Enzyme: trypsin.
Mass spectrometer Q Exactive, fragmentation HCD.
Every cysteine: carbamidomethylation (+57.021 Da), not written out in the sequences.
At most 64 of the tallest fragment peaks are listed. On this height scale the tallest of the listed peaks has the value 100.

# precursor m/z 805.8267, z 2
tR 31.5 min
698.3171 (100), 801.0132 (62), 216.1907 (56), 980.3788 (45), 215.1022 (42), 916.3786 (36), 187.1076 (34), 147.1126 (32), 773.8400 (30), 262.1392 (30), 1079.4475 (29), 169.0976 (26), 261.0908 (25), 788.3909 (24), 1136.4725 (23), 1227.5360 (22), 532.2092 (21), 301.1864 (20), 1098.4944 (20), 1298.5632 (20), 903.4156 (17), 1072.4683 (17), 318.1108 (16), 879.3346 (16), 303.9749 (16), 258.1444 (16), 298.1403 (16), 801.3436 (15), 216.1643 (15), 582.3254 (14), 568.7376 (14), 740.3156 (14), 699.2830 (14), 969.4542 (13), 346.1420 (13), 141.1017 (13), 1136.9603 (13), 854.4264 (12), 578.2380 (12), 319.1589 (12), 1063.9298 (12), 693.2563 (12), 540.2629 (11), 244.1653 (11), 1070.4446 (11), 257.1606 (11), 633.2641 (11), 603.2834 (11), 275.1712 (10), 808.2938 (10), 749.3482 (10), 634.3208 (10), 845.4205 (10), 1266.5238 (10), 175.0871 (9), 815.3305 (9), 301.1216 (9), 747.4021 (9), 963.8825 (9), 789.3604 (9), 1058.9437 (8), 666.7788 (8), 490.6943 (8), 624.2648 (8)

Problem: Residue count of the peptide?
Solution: The peptide is 14 residues long.

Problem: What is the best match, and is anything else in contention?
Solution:
* DVMEGVTADDHM(ox)M(ox)K: 0.99

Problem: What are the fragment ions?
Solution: [(980.38, "y8"), (215.10, "b2"), (916.38, "y8-CH4SO"), (187.11, "a2"), (147.11, "y1"), (1079.45, "y9"), (1136.47, "y10"), (532.21, "b5"), (1072.47, "y10-CH4SO"), (318.11, "internal MEG"), (879.33, "y7"), (258.14, "internal GVT"), (568.74, "y10^2"), (346.14, "b3"), (578.24, "y4"), (633.26, "y11^2"), (808.29, "y6"), (815.33, "y7-CH4SO"), (490.69, "y8^2")]

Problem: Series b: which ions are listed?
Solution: b2, b3 and b5.